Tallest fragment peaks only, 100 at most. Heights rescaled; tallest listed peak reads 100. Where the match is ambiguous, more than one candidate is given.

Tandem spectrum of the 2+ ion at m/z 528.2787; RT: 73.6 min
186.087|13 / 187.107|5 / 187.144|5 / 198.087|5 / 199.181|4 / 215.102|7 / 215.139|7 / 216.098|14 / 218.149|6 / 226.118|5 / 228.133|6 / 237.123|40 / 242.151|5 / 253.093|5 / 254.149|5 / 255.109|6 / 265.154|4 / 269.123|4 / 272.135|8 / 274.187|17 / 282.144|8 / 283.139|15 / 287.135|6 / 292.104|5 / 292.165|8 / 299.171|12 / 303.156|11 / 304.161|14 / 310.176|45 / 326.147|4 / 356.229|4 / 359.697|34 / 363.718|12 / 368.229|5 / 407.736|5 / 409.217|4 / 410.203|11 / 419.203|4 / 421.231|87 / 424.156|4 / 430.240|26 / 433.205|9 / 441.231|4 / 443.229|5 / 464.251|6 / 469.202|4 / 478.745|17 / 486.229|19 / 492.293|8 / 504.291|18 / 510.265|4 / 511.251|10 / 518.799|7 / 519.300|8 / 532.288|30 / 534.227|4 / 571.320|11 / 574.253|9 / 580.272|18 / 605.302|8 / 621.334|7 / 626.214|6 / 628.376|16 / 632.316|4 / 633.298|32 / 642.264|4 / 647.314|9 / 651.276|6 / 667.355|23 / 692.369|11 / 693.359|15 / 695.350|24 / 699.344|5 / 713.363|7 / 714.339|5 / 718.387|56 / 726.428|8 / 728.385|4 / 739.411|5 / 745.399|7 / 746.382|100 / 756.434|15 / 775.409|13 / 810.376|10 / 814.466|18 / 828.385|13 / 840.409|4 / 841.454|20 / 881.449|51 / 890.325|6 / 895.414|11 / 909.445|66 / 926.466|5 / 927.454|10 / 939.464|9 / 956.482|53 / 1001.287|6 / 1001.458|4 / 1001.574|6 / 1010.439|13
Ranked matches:
1. VDDRFLYK (confidence 99%)
PTMs: none | Formula: C49H74N12O14 | Monoisotopic mass: 1054.5447 Da | Error: -1.8 ppm | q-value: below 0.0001 | Protein match: Transcription termination/antitermination protein NusA (nusA, Q8KFT2) | Protein positions: 244-251 | Measured neutral mass: 1054.543 Da | Stretches of unproven order: none
Fragment assignments:
mz,ion
187.107,a2
215.102,b2
292.165,y2-H2O
310.176,y2
363.718,y5(2+)
419.203,internal DRF
421.231,y6(2+)
469.202,b4-NH3
478.745,y7(2+)
486.229,b4
532.288,internal DRFL
534.227,internal DDRF
605.302,a5
633.298,b5
718.387,a6
726.428,y5
746.382,b6
841.454,y6
881.449,a7
909.445,b7
956.482,y7
Further peaks fit a co-eluting peptide: QGIQVVPSAR, 2+, precursor 527.80. Ions: b2 186.087, b3 299.171, y4 430.240, y6 628.376, y7 756.434

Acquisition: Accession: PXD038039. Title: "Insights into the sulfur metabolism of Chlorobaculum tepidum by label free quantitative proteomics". The sample derives from Chlorobaculum tepidum TLS. Recorded for this sample: material: whole cell lysate; time: 40 hours post incubation. Proteolysis: trypsin. The experiment used HCD for fragmentation.